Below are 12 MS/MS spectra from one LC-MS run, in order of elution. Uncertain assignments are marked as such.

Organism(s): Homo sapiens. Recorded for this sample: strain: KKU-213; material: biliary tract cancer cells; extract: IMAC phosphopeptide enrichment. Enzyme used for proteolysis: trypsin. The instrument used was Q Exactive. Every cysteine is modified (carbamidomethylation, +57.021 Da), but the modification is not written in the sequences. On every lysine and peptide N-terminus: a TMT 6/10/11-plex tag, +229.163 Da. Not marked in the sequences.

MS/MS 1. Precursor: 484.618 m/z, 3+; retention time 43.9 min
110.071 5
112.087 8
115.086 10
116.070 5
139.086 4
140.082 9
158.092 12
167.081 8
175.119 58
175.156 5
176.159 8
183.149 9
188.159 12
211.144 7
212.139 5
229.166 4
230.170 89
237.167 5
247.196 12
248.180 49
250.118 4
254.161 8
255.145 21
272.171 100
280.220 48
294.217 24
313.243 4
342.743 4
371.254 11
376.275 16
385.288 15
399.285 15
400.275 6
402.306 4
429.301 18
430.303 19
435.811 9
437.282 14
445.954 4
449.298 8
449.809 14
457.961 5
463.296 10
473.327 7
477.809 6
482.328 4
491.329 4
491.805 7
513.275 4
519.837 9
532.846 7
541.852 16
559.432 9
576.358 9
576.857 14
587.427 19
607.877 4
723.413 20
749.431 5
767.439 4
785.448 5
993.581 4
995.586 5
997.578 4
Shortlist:
- KPLTTT[Phospho]PR, 80%
- KPLTT[Phospho]TPR, 20%
Protein: Ribosomal RNA processing protein 1 homolog B (RRP1B, Q14684)
Location: 742-749
Protein's organism: Homo sapiens
Precursor neutral mass: 1450.832 Da
Peak annotations, taking the likeliest candidate:
ion	m/z
y1	175.119
y2	272.171
b1	587.427
b1^2+	294.217
b2^2+	342.743
b3^2+	399.285
b4^2+	449.809
y1-NH3	158.092
y2-H2O	254.161
y2-NH3	255.145
y7-H3PO4	767.439
b5-H2O^2+	491.329
b6-H3PO4^2+	541.852
a1	559.432
immonium R-NH3	112.087
whole tag	230.170

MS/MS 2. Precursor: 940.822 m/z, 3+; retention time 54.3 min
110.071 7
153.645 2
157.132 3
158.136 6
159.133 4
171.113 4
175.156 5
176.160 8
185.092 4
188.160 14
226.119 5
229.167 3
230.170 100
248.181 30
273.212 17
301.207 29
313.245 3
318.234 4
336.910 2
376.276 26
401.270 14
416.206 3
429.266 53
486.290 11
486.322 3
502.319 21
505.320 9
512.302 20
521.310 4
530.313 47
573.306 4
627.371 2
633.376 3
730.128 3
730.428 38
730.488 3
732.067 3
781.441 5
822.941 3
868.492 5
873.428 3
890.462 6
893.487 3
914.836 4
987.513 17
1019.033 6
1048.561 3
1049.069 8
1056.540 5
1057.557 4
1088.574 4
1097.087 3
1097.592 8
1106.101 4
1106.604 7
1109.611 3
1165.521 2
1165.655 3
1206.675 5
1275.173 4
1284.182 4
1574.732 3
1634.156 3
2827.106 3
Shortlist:
- AQTPPGPSLSGSKS[Phospho]PCPQEK, 90%
- AQTPPGPSLSGS[Phospho]KSPCPQEK, 5%
Intensity explained: 69%
Protein: Serine/arginine repetitive matrix protein 2 (SRRM2, Q9UQ35)
Location: 1001-1020
Protein's organism: Homo sapiens
Precursor neutral mass: 2819.444 Da
Peak annotations, taking the likeliest candidate:
ion	m/z
y1	376.276
y2	505.320
y3	633.376
y4	730.428
y5	890.462
y6	987.513
b1	301.207
b2	429.266
b3	530.313
b4	627.371
b6	781.441
y5-NH3	873.428
y7-H3PO4	1056.540
y11-H3PO4^2+	822.941
y16-H3PO4^2+	1048.561
y17-H3PO4^2+	1097.087
b3-H2O	512.302
b14-H3PO4^2+	868.492
a1	273.212
a2	401.270
a3	502.319
int PS	185.092
int PQ	226.119
whole tag	230.170
y16-H3PO4^2+ isotope	1049.069

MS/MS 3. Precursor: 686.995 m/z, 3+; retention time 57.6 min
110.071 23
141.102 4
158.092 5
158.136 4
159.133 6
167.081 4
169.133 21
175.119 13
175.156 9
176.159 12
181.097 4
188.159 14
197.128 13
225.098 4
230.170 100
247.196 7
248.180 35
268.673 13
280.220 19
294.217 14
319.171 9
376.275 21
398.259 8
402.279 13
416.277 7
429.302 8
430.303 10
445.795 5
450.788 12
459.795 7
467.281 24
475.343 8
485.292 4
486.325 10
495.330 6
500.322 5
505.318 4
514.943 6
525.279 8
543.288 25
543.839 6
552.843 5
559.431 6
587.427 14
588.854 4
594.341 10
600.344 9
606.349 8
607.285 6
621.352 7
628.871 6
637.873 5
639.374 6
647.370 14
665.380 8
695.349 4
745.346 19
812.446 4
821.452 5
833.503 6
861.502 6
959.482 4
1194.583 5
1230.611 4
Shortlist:
- KPFS[Phospho]VSST[Phospho]PTM[Oxidation]SR, 55%
- KPFS[Phospho]VSS[Phospho]TPTM[Oxidation]SR, 15%
Precursor neutral mass: 2057.963 Da
Peak annotations, taking the likeliest candidate:
ion	m/z
y1	175.119
y5	607.285
b1	587.427
b1^2+	294.217
b3^2+	416.277
y1-NH3	158.092
y5-CH4SO	543.288
b4-H3PO4^2+	450.788
b5-H3PO4^2+	500.322
b6-H3PO4^2+	543.839
a1	559.431
whole tag	230.170

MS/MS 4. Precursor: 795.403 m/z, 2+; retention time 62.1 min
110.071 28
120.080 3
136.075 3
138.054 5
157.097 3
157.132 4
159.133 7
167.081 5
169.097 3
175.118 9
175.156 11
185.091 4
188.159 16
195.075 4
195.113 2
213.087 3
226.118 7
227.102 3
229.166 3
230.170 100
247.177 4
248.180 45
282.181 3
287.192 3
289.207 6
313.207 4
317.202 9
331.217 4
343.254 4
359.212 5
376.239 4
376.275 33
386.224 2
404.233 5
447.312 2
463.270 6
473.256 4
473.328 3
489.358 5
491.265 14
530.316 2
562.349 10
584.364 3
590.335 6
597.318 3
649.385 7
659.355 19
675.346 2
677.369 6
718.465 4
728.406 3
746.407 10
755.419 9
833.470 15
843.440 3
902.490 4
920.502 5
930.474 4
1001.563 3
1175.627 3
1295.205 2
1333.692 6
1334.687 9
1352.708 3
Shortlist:
- SSSVS[Phospho]PSSWK, 98%
Intensity explained: 51%
Protein: Chromosome alignment-maintaining phosphoprotein 1 (CHAMP1, Q96JM3)
Location: 372-381
Protein's organism: Homo sapiens
Precursor neutral mass: 1588.791 Da
Peak annotations:
ion	m/z
y1	376.275
y2	562.349
y3	649.385
y5	833.470
b1	317.202
b2	404.233
b3	491.265
b4	590.335
y6-H3PO4	902.490
y7-H3PO4	1001.563
y9-H3PO4	1175.627
b2-H2O	386.224
b3-H2O	473.256
b5-H3PO4	659.355
b7-H3PO4	843.440
b8-H3PO4	930.474
a1	289.207
a2	376.239
a3	463.270
parent-H3PO4^2+	746.407
whole tag	230.170

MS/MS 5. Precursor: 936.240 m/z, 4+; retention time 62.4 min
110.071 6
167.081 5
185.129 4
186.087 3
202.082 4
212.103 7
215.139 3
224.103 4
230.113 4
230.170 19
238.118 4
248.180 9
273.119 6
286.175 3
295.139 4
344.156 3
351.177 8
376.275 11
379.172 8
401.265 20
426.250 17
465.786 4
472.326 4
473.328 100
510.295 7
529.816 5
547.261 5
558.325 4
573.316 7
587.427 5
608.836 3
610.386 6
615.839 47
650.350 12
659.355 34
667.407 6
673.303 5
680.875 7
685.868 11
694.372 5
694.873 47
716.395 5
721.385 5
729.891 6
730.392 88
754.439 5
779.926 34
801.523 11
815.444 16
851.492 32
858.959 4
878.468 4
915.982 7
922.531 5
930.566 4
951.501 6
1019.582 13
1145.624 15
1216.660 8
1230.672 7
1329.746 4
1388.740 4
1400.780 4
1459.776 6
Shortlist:
- KVDEGAGDSAAVASGGAQTLALAGS[Phospho]PAPSGHPK, 99%
Intensity explained: 91%
Protein: Opioid growth factor receptor (OGFR, Q9NZT2)
Location: 460-492
Protein's organism: Homo sapiens
Precursor neutral mass: 3740.931 Da
Peak annotations:
ion	m/z
y1	376.275
y2	473.328
y3	610.386
y4	667.407
y5	754.439
y6	851.492
y6^2+	426.250
y7	922.531
y8	1019.582
y8^2+	510.295
b1	587.427
b3	801.523
b3^2+	401.265
b4	930.566
b4^2+	465.786
b6^2+	529.816
b7^2+	558.325
b8	1230.672
b8^2+	615.839
b9^2+	659.355
b10	1388.740
b10^2+	694.873
b11	1459.776
b11^2+	730.392
b12^2+	779.926
b13^2+	815.444
b14^2+	858.959
b16^2+	915.982
b17^2+	951.501
y10-H3PO4	1145.624
y10-H3PO4^2+	573.316
y11-H3PO4	1216.660
y11-H3PO4^2+	608.836
y12-H3PO4	1329.746
y13-H3PO4	1400.780
b9-H2O^2+	650.350
b10-H2O^2+	685.868
b11-H2O^2+	721.385
b15-H2O^2+	878.468
int LA	185.129
int GAG	186.087
int SGG	202.082
int QT-H2O	212.103
int TL	215.139
int QT	230.113
int ASGG	273.119
int TLA	286.175
int PSGH	379.172
int PAPSGH	547.261
immonium H	110.071
whole tag	230.170

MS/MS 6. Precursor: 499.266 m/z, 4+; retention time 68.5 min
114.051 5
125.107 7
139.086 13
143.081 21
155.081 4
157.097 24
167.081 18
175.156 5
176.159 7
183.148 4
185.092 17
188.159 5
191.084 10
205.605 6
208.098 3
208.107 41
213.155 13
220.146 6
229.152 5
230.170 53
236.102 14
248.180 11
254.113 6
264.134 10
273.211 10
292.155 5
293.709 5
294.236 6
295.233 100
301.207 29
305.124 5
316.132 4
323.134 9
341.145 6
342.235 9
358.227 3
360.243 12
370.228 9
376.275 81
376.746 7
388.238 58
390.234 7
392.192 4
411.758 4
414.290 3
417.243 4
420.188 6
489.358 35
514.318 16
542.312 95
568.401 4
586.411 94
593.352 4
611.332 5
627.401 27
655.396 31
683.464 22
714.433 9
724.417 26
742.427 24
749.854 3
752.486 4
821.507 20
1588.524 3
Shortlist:
- ASPGLSMPSSS[Phospho]PPIK, 95%
Intensity explained: 65%
Protein: Krueppel-like factor 3 (KLF3, P57682)
Location: 91-105
Protein's organism: Homo sapiens
Precursor neutral mass: 1993.035 Da
Peak annotations:
ion	m/z
y1	376.275
y2	489.358
y3	586.411
y3^2+	293.709
y4	683.464
y4^2+	342.235
b1	301.207
b2	388.238
b4	542.312
b5	655.396
b6	742.427
y3-H2O	568.401
y5-H3PO4	752.486
y5-H3PO4^2+	376.746
b2-H2O	370.228
b6-H2O	724.417
a1	273.211
a2	360.243
a4	514.318
a5	627.401
a6	714.433
int PG	155.081
int SP-CO	157.097
int SP-H2O	167.081
int SP	185.092
int SMP	316.132
whole tag	230.170

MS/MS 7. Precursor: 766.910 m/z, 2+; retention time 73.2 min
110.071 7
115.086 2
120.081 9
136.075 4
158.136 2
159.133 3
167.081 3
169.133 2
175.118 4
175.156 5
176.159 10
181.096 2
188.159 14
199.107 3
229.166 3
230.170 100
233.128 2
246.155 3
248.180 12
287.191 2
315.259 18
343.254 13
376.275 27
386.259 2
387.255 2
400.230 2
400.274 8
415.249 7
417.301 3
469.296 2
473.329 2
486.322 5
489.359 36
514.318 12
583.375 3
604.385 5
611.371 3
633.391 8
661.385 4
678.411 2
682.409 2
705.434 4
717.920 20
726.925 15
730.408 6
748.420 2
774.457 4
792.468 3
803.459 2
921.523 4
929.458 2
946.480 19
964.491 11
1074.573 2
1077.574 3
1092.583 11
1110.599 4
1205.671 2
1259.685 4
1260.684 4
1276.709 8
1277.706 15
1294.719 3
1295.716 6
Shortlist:
- IGNFS[Phospho]TDIK, 85%
- IGNFST[Phospho]DIK, 10%
Intensity explained: 61%
Protein: Plastin-2 (LCP1, P13796)
Location: 286-294
Protein's organism: Homo sapiens
Precursor neutral mass: 1531.805 Da
Peak annotations, taking the likeliest candidate:
ion	m/z
y1	376.275
y2	489.359
y3	604.385
y4	705.434
b1	343.254
b2	400.274
b3	514.318
b4	661.385
y5-H3PO4	774.457
y6-H3PO4	921.523
y8-H3PO4	1092.583
b5-H3PO4	730.408
b7-H3PO4	946.480
a1	315.259
a3	486.322
a4	633.391
parent-H3PO4^2+	717.920
immonium F	120.081
whole tag	230.170

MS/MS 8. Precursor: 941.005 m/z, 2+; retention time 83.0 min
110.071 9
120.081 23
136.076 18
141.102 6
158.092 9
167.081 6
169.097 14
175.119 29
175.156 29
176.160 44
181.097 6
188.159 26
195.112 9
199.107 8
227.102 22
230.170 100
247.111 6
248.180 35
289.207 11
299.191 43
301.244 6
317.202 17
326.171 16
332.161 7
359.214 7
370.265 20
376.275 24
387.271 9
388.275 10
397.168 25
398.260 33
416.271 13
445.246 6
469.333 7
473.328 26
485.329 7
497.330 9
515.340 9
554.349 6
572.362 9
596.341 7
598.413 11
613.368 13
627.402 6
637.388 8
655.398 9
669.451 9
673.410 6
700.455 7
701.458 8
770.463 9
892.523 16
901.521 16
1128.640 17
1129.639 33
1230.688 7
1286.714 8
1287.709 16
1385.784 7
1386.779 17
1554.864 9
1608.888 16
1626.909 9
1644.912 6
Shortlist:
- S[Phospho]VVGTPAYLAPEVLR, 85%
- SVVGT[Phospho]PAYLAPEVLR, 10%
Intensity explained: 33%
Precursor neutral mass: 1879.995 Da
Peak annotations, taking the likeliest candidate:
ion	m/z
y1	175.119
y3	387.271
y5	613.368
y10	1128.640
y12	1286.714
y13	1385.784
b1	397.168
y1-NH3	158.092
y5-NH3	596.341
b2-H3PO4	398.260
b3-H3PO4	497.330
b4-H3PO4	554.349
b5-H3PO4	655.398
int PEV	326.171
int PAY	332.161
int PAYL	445.246
immonium Y	136.076
whole tag	230.170

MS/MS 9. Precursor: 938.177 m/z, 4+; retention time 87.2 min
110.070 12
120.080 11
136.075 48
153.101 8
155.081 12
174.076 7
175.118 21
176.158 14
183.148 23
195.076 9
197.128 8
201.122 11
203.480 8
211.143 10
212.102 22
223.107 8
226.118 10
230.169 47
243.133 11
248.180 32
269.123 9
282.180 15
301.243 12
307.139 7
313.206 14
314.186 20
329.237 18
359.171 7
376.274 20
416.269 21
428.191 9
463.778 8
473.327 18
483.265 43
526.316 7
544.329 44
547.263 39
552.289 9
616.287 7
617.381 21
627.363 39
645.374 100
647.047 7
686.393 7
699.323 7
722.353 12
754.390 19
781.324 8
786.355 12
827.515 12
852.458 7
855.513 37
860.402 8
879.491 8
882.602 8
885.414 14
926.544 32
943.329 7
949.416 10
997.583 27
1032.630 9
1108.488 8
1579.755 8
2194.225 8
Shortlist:
- VSQTPIAAGTGPNFSLSDLESSSYYSM[Oxidation]S[Phospho]PGAM[Oxidation]R, 25%
- VSQTPIAAGTGPNFSLSDLESSSY[Phospho]YSM[Oxidation]SPGAM[Oxidation]R, 20%
- VSQTPIAAGTGPNFSLSDLESSSYY[Phospho]SM[Oxidation]SPGAM[Oxidation]R, 10%
- VSQTPIAAGTGPNFSLSDLESSSYYS[Phospho]M[Oxidation]SPGAM[Oxidation]R, 5%
Precursor neutral mass: 3748.679 Da
Peak annotations, taking the likeliest candidate:
ion	m/z
y1	175.118
y5	547.263
b1	329.237
b2	416.269
b3	544.329
b4	645.374
b6	855.513
b7	926.544
b8	997.583
y5-CH4SO	483.265
y6-H3PO4	616.287
b3-H2O	526.316
b4-H2O	627.363
a1	301.243
a4	617.381
a6	827.515
int GP	155.081
int PI-CO	183.148
int SL	201.122
int PI	211.143
int PN	212.102
int PGA	226.118
int LE	243.133
int GPN	269.123
int PIA	282.180
int PNF	359.171
immonium F	120.080
immonium Y	136.075
whole tag	230.169

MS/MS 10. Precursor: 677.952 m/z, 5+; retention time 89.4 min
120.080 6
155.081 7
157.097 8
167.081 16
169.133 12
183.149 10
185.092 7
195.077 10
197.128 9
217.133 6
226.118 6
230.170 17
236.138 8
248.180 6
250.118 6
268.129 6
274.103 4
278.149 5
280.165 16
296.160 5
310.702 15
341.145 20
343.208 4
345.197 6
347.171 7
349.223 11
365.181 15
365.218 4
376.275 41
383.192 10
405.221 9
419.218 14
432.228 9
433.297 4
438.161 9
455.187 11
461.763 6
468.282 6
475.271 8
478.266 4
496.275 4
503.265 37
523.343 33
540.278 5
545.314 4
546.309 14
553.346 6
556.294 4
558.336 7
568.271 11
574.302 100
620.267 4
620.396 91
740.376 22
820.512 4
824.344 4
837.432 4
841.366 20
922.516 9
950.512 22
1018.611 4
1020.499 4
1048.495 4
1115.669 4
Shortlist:
- DSAAPS[Phospho]PIPGADNLSADPVVSPPTSIPFK, 90%
Intensity explained: 74%
Protein: FK506-binding protein 15 (FKBP15, Q5T1M5)
Location: 306-334
Protein's organism: Homo sapiens
Precursor neutral mass: 3384.724 Da
Peak annotations:
ion	m/z
y1	376.275
y2	523.343
y3	620.396
y3^2+	310.702
y5	820.512
y7	1018.611
y8	1115.669
y8^2+	558.336
b1	345.197
b2	432.228
b3	503.265
b4	574.302
b8	1048.495
b4-H2O	556.294
b6-H3PO4	740.376
b7-H3PO4	837.432
b8-H3PO4	950.512
a3	475.271
a4	546.309
a8	1020.499
int PG	155.081
int SP-CO	157.097
int SP-H2O	167.081
int PV-CO	169.133
int SP	185.092
int PV	197.128
int PGA	226.118
int SAD	274.103
int PPT-H2O	278.149
int PPT	296.160
int PGAD	341.145
int PIPG	365.218
int ADPV	383.192
int PGADN	455.187
int PPTSI	496.275
int PGADNL	568.271
immonium F	120.080
whole tag	230.170

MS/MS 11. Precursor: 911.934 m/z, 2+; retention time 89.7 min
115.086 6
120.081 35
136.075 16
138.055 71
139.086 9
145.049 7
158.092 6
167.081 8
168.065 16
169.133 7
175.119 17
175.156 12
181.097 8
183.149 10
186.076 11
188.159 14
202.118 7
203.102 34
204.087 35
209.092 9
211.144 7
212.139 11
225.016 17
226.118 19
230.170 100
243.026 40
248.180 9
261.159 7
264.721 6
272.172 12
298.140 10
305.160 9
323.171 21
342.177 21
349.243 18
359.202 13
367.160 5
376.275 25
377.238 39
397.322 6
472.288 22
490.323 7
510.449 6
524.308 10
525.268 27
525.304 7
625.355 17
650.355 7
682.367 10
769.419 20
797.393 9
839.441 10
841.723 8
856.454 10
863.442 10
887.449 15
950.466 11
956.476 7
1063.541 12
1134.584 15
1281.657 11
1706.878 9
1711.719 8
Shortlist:
- FFTFDS[Phospho]PAELPSR, 99%
Intensity explained: 35%
Protein: Torsin-4A (TOR4A, Q9NXH8)
Location: 76-88
Protein's organism: Homo sapiens
Precursor neutral mass: 1821.853 Da
Peak annotations:
ion	m/z
y1	175.119
y3	359.202
y4	472.288
y7	769.419
b1	377.238
b2	524.308
b3	625.355
b5	887.449
y1-NH3	158.092
y3-NH3	342.177
b6-H3PO4	956.476
a1	349.243
int PAE	298.140
immonium F	120.081
whole tag	230.170

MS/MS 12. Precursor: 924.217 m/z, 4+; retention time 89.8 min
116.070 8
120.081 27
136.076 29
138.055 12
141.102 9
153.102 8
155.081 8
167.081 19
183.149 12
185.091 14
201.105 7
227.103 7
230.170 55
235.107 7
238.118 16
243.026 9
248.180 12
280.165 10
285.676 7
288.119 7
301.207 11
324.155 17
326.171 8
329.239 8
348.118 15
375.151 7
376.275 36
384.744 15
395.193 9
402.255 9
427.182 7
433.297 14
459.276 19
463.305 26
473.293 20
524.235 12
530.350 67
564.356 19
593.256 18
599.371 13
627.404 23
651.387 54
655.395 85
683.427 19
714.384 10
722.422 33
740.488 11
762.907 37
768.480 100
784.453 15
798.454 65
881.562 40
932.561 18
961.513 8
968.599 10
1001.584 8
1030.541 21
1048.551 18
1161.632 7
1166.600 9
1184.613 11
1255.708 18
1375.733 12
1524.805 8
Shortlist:
- ATGPVLISTADFEGPMPSAPPEAES[Phospho]PLASTSK, 99%
Intensity explained: 60%
Protein: Biorientation of chromosomes in cell division protein 1-like 1 (BOD1L1, Q8NFC6)
Location: 2179-2210
Protein's organism: Homo sapiens
Precursor neutral mass: 3692.839 Da
Peak annotations:
ion	m/z
y1	376.275
y2	463.305
y3	564.356
y4	651.387
y5	722.422
y7	932.561
b1	301.207
b2	402.255
b3	459.276
b5	655.395
b6	768.480
b7	881.562
b8	968.599
b11	1255.708
y8-H3PO4	1001.584
y12-H3PO4^2+	714.384
y13-H3PO4	1524.805
y13-H3PO4^2+	762.907
a5	627.404
a6	740.488
int GP	155.081
int PS-H2O	167.081
int PS	185.091
int PE	227.103
int TAD	288.119
int PPE	324.155
int STAD	375.151
int APPE	395.193
int PEAE	427.182
int PPEAE	524.235
immonium F	120.081
whole tag	230.170